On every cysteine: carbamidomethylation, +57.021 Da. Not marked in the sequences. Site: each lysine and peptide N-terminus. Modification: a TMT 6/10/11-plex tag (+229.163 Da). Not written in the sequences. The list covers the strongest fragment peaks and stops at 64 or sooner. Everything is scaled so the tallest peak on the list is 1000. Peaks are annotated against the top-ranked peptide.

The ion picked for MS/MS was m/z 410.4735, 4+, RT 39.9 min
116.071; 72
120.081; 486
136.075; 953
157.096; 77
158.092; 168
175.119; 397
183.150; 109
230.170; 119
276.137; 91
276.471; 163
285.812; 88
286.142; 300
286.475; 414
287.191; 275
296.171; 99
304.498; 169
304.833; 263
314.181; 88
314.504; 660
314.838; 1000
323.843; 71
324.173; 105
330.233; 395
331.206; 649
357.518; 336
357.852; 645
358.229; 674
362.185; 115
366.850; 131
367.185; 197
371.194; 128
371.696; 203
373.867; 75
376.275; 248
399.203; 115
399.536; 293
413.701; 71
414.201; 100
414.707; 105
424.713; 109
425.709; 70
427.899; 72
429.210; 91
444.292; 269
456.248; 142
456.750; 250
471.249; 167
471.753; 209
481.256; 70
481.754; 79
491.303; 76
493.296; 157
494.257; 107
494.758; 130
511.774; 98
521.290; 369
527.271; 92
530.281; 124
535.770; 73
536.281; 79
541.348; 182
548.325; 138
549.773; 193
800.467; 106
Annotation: 136.075 is Y immonium, 158.092 is y_1-NH3, 175.119 is y_1, 230.170 is whole tag, 287.191 is b_1, 314.181 is y_3-NH3, 330.233 is a_2, 331.206 is y_3, 358.229 is b_2, 444.292 is y_4, 493.296 is a_3, 521.290 is b_3, 541.348 is y_5
Ranking:
#1 GAYPLSIEPIGVR and a calcium ion in place of two protons (+37.947 Da), position not fixed by the fragments | probable
Organism: Homo sapiens

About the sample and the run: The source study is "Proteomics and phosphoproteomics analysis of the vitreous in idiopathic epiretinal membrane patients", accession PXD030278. The sample comes from Homo sapiens. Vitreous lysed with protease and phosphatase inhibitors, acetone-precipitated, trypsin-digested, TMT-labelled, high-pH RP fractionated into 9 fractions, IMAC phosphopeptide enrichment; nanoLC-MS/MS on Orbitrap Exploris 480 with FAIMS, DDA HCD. Sample conditions: material: vitreous humor. Digestion was done with trypsin. Instrument: Orbitrap Exploris 480, HCD.